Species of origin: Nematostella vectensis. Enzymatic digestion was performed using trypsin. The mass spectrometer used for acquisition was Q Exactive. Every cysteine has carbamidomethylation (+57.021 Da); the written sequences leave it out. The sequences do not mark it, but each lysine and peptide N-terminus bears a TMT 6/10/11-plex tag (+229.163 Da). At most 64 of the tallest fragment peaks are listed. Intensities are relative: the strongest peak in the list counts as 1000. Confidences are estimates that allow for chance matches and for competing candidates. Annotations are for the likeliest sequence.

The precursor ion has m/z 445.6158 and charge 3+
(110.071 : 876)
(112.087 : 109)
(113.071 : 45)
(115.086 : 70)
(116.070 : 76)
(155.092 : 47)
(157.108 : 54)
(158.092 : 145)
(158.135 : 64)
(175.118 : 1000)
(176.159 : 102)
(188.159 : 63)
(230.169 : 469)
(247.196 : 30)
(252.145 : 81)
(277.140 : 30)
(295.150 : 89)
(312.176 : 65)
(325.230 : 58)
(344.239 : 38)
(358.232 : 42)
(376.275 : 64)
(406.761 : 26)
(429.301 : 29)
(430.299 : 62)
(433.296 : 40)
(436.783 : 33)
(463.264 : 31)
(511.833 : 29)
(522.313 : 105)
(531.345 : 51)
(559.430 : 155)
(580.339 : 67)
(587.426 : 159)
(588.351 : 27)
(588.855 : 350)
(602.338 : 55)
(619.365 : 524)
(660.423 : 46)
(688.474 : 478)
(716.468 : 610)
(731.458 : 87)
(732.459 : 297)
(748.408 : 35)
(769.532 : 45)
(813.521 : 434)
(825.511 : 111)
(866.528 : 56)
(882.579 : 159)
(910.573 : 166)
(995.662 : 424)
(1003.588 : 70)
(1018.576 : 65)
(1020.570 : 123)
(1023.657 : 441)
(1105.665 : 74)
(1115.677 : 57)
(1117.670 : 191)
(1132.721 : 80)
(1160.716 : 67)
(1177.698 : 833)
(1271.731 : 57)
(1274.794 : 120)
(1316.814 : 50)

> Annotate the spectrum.
| m/z | ion |
|---|---|
| 110.071 | immonium H |
| 112.087 | immonium R-17 |
| 157.108 | y(1)-18 |
| 158.092 | y(1)-17 |
| 175.118 | y(1) |
| 230.169 | whole tag |
| 295.150 | y(2)-17 |
| 312.176 | y(2) |
| 522.313 | y(4) |
| 559.430 | a(1) |
| 587.426 | b(1) |
| 602.338 | y(5)-17 |
| 619.365 | y(5) |
| 688.474 | a(2) |
| 716.468 | b(2) |
| 748.408 | y(6) |
| 813.521 | b(3) |
| 882.579 | a(4) |
| 910.573 | b(4) |
| 995.662 | a(5) |
| 1023.657 | b(5) |
| 1132.721 | a(6) |
| 1160.716 | b(6) |

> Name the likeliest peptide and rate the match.
  KEPPIHR [very strong, 99%]

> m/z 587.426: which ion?
Assignment for m/z 587.426: b(1), i.e. the first residue (K), charge 1+.

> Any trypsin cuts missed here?
1, namely after K1.

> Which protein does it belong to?
Staphylococcal nuclease domain-containing protein 1 (NEMVEDRAFT_v1g183195, A7RXU0), residues 486 to 492.

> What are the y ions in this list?
y1, y2, y4, y5 and y6.